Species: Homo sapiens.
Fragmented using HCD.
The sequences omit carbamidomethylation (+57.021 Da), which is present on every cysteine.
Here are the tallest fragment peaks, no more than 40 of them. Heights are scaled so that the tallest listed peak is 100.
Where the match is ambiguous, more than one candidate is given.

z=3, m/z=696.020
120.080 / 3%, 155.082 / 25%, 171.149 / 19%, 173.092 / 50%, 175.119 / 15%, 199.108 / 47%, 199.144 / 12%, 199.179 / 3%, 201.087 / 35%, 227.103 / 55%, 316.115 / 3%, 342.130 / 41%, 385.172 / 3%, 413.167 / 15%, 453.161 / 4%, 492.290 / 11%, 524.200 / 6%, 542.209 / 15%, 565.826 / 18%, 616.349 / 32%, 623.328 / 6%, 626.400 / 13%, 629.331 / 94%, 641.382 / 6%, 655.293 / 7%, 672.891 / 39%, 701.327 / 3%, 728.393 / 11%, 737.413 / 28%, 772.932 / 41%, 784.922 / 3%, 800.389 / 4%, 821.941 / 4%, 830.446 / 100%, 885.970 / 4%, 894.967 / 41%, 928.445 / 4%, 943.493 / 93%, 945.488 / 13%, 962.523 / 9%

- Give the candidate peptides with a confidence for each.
  1. AEPEDAELTFGSGRPQLLR, very high, 99%

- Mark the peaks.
  y1 175.119, y5 626.400, y9++ 492.290, y10++ 565.826, y11++ 616.349, y12++ 672.891, y13++ 737.413, y14++ 772.932, y15++ 830.446, y16++ 894.967, y17++ 943.493, y17+++ 629.331, b2 201.087, b5 542.209, y16-H2O++ 885.970, b5-H2O 524.200, a2 173.092, internal-EP-CO 199.108, internal-EP 227.103, internal-EDA 316.115, internal-PED 342.130, internal-PEDA 413.167, internal-PEDAEL 655.293, F immonium 120.080